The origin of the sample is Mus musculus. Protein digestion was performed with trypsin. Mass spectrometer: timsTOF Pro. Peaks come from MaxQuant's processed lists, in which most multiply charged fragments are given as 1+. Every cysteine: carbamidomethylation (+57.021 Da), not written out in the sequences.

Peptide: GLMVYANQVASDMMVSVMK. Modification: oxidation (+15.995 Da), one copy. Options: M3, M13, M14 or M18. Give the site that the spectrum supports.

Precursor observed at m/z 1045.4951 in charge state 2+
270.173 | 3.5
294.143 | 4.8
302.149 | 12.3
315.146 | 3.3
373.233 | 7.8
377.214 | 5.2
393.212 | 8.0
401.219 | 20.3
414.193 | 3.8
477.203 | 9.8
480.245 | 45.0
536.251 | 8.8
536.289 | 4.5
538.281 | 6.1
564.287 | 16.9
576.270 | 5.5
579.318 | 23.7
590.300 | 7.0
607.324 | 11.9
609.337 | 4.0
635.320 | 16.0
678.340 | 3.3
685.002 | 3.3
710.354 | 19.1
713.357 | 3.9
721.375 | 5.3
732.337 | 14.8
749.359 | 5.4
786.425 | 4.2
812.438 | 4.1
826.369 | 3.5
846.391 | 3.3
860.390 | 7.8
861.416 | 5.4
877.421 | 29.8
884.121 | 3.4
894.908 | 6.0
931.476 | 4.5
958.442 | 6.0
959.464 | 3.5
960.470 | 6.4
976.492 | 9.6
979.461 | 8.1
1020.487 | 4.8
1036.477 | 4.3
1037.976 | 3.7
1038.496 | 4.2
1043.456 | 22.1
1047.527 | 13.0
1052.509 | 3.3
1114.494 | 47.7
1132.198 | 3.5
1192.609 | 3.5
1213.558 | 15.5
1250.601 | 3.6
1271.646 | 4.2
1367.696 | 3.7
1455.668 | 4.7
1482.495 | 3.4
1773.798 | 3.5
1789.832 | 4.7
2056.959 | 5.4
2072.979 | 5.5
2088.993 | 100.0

Ion evidence (y_3 at 393.212, y_4 at 480.245 and y_5 at 579.318) fits M18, not M14. y_4 at 480.245, y_5 at 579.318 and y_6 at 710.354 can be matched with the modification on M18, but not with it on M13. With the modification on M18 there is a fit to y_4 at 480.245, b_8 at 877.421 and y_10 at 1114.494; with it on M3 there is not. The residue carrying it is M18: GLMVYANQVASDMMVSVM(ox)K.

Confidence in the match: confident, 99%
Fragment ions: y_2 294.143, b_3 302.149, y_3 393.212, b_4 401.219, y_4 480.245, a_5 536.289, b_5 564.287, y_5 579.318, a_6 607.324, b_6 635.320, y_6 710.354, b_7-NH3 732.337, b_7 749.359, b_8-NH3 860.390, b_8 877.421, y_16^2 894.908, b_9-NH3 959.464, b_9 976.492, y_9-CH4SO 979.461, prec-H2O^2 1036.477, y_9 1043.456, b_10 1047.527, y_10 1114.494, y_11 1213.558, y_13 1455.668